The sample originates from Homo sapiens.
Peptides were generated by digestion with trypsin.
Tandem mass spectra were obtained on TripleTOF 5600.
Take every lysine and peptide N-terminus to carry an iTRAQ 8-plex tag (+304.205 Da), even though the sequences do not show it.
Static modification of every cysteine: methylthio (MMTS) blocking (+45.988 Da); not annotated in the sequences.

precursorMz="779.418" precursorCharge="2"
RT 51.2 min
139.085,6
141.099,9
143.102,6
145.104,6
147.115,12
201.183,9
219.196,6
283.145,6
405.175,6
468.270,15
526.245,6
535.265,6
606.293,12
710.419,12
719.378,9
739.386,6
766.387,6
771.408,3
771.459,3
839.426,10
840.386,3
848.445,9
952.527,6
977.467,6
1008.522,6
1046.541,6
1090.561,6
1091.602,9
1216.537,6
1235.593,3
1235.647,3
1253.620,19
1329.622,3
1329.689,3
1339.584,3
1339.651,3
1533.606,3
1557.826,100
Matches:
1. YLEEIATQMR (confident)
Modifications: only the fixed ones; Calculated mass: 1556.8175 Da; Bond coverage: 6 of 9; Taxon: Homo sapiens; Measured neutral mass: 1556.821 Da; Order not fixed by the main ion series: T7-R10
Fragment ions: prec+ at 1557.83 | b1+ at 468.27 | y5+ at 606.29 | y6+ at 719.38 | y7+ at 848.45 | y9+ at 1090.56 | y4+ at 535.27 | b5+ at 952.53 | y8+ at 977.47 | b8-NH3+ at 1235.65